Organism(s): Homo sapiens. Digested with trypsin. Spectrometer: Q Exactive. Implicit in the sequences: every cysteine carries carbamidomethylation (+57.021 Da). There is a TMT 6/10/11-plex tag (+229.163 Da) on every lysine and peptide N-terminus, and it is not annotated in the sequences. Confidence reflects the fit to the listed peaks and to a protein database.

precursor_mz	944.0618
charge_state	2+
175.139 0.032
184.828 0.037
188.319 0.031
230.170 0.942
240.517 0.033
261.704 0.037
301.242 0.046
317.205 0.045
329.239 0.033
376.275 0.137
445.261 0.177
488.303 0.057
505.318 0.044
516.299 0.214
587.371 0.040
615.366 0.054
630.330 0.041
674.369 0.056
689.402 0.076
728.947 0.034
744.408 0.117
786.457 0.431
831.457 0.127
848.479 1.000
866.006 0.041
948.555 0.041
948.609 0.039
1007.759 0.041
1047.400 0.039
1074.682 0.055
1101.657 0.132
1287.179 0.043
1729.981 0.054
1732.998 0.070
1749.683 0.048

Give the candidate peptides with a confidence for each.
{"SQAVEKPPSEK": "very high, 99%"}

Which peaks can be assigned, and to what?
* 376.28 = y1
* 505.32 = y2
* 689.40 = y4
* 786.46 = y5
* 317.21 = b1
* 445.26 = b2
* 516.30 = b3
* 615.37 = b4
* 744.41 = b5
* 1101.66 = b6
* 488.30 = a3
* 587.37 = a4
* 230.17 = whole tag

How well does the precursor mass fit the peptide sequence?
+0.5 ppm, based on a calculated m/z of 944.0614.

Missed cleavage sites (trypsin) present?
It has none.

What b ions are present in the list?
b1, b2, b3, b4, b5 and b6.

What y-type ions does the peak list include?
y1, y2, y4 and y5.